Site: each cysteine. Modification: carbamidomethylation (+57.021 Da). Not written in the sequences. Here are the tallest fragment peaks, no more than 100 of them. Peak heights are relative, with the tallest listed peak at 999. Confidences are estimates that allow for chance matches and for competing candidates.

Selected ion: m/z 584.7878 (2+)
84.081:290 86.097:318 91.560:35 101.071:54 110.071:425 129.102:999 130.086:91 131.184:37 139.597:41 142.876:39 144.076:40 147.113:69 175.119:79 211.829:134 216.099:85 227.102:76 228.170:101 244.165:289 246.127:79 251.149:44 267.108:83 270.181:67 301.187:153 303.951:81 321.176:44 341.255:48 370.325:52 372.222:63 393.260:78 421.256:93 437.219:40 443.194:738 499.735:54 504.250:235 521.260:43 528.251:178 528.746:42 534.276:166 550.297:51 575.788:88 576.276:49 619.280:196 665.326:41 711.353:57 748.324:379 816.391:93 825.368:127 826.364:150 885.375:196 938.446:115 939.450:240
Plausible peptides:
1. LGIHEDSQNR (0.99)
Mods: none
Molecular formula: C47H77N17O18
Calculated monoisotopic mass: 1167.5632 Da
Intensity explained: 47%
Source protein: Heat shock protein HSP 90-alpha (Hsp90aa1, P07901)
Protein positions: 448-457
Stretches of unproven order: S7-N9
What each peak is: 175.119 (y1); 504.250 (y4); 619.280 (y5); 748.324 (y6); 885.375 (y7); 443.194 (y7++); 499.735 (y8++); 528.251 (y9++); 421.256 (b4); 550.297 (b5); 665.326 (b6); 393.260 (a4); 575.788 (prec-H2O++); 576.276 (prec-NH3++); 216.099 (int. SQ); 251.149 (int. IH); 267.108 (int. HE); 86.097 (immonium L/I); 101.071 (immonium Q); 110.071 (immonium H)

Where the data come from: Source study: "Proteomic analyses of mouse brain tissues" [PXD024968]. The biological material was derived from Mus musculus. Protease for the digest: trypsin. Acquisition details: instrument Q Exactive HF, fragmentation HCD.